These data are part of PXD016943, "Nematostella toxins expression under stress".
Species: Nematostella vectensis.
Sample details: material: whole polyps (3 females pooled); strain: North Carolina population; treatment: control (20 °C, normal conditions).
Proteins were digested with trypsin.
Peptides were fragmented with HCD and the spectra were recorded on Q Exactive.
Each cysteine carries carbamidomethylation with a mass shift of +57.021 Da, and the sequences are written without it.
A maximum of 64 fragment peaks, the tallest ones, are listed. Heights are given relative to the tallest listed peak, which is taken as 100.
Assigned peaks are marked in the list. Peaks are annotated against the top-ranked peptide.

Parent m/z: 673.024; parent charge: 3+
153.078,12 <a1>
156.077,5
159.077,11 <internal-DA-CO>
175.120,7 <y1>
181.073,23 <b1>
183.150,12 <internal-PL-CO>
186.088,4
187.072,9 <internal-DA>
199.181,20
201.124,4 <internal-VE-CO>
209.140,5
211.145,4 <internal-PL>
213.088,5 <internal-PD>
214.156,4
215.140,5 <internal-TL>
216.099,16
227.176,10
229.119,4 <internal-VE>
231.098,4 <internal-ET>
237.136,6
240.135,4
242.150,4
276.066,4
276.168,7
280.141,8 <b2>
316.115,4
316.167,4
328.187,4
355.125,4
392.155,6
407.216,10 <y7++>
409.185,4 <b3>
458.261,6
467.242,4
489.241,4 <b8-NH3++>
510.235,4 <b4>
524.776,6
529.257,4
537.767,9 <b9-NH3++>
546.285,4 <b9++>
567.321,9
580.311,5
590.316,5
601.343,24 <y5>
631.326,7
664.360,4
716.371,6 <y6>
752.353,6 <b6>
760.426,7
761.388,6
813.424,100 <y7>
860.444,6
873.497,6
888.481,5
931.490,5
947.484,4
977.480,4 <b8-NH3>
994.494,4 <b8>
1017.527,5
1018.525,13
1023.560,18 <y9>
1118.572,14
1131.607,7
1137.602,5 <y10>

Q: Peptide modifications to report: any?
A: The answer is yes: carbamylation on the N-terminus.

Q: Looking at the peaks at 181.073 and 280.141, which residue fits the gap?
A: The match is valine (V): gap 99.068, residue mass 99.068.

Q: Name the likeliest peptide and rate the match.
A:
1. (+43.01)-HVETLEKNPLPDAQNIR, 85%

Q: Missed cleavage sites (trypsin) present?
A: Yes: after K7 (1 in all).

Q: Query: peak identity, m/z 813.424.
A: The identity of the m/z 813.424 peak is y7: the last 7 residues (PDAQNIR), charge 1+.